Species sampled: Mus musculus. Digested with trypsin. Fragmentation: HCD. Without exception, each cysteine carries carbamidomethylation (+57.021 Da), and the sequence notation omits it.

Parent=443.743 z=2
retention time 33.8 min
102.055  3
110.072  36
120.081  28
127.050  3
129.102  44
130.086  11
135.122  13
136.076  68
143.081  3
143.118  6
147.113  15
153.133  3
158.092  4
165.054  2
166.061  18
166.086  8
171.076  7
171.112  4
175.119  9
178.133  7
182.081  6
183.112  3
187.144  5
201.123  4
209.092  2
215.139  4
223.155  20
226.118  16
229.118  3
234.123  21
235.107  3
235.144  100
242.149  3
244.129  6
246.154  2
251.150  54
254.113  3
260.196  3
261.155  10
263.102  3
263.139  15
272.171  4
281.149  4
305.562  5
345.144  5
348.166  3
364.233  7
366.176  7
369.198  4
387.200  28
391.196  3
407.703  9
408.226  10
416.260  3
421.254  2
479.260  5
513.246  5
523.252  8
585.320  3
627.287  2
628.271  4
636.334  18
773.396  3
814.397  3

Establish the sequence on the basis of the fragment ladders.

A neutral mass of 885.471 Da follows from the precursor at m/z 443.743 with charge 2+.

Stepping through the y ions from the C-terminus, beginning from water plus a proton (19.018):
y1 147.113: +128.095 = K
y2 261.155: +114.042 = N
y3 408.226: +147.071 = F
y4 523.252: +115.026 = D
y5 636.334: +113.082 = L/I
y6 773.396: +137.062 = H
MH+ minus the last y ion: 113.08 = L/I

b series (read from the N-terminus; start 1.007, a proton):
b2 251.150: +250.143 = a gap consistent with H + L/I
b3 364.233: +113.083 = L/I
b4 479.260: +115.027 = D
Whole peptide (MH+, less water) minus the last b ion: 389.21 = an open gap

The match is the peptide LHLDFNK. Its calculated mass is 885.471 Da. The steps do not tell L from I, so the letters chosen there are not shown by the ladders.

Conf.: near certain
Peak identities: imm(H) = 110.072; imm(F) = 120.081; y1-H2O = 129.102; y1-NH3 = 130.086; y1 = 147.113; a2 = 223.155; y2-NH3 = 244.129; b2 = 251.150; y2 = 261.155; b3 = 364.233; HLD internal = 366.176; y6 2+ = 387.200; y3-NH3 = 391.196; y3 = 408.226; b4 = 479.260; HLDF internal = 513.246; y4 = 523.252; y5 = 636.334; y6 = 773.396